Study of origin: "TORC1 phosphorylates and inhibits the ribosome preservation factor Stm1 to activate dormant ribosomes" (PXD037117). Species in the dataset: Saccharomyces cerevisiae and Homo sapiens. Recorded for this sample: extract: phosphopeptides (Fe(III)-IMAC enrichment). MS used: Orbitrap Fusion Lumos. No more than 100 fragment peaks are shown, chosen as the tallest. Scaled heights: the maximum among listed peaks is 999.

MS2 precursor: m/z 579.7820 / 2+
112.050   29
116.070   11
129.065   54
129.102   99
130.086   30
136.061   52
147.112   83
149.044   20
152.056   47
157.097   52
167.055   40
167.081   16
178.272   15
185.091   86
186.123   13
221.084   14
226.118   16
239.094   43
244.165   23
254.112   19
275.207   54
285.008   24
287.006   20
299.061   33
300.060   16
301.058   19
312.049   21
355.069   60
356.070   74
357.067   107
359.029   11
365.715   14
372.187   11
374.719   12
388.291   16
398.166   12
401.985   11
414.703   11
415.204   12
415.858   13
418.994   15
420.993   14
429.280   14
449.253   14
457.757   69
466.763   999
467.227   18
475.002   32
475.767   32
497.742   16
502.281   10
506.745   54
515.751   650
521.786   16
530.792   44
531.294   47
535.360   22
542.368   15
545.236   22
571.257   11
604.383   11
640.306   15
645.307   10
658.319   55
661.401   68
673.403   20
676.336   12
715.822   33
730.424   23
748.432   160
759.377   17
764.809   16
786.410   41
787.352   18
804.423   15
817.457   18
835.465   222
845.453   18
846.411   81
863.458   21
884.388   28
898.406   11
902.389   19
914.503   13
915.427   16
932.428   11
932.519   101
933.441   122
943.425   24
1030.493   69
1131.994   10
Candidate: GAPSSGS(+79.97)FLKK
How sure: confident, 98%
Alternatives: none in contention
Chemical formula: C48H80N13O18P | Calculated monoisotopic mass: 1157.5482 Da | Precursor mass error: +1.1 ppm | Matched intensity: 68% | Precursor neutral mass: 1157.549 Da | Order taken from the database: G1-A2, G6-S7
Assignments: 147.112 [y(1)] | 275.207 [y(2)] | 388.291 [y(3)] | 535.360 [y(4)] | 759.377 [y(6)] | 846.411 [y(7)] | 933.441 [y(8)] | 467.227 [y(8)++] | 1030.493 [y(9)] | 515.751 [y(9)++] | 129.065 [b(2)] | 226.118 [b(3)] | 129.102 [y(1)-H2O] | 130.086 [y(1)-NH3] | 604.383 [y(5)-H3PO4] | 661.401 [y(6)-H3PO4] | 748.432 [y(7)-H3PO4] | 374.719 [y(7)-H3PO4++] | 414.703 [y(7)-H2O++] | 835.465 [y(8)-H3PO4] | 915.427 [y(8)-H2O] | 932.519 [y(9)-H3PO4] | 466.763 [y(9)-H3PO4++] | 502.281 [y(10)-H3PO4++] | 530.792 [p-H3PO4++] | 157.097 [int. PS-CO] | 167.081 [int. PS-H2O] | 185.091 [int. PS] | 415.204 [y(7)-H2O++ isotope] | 531.294 [p-H3PO4++ isotope]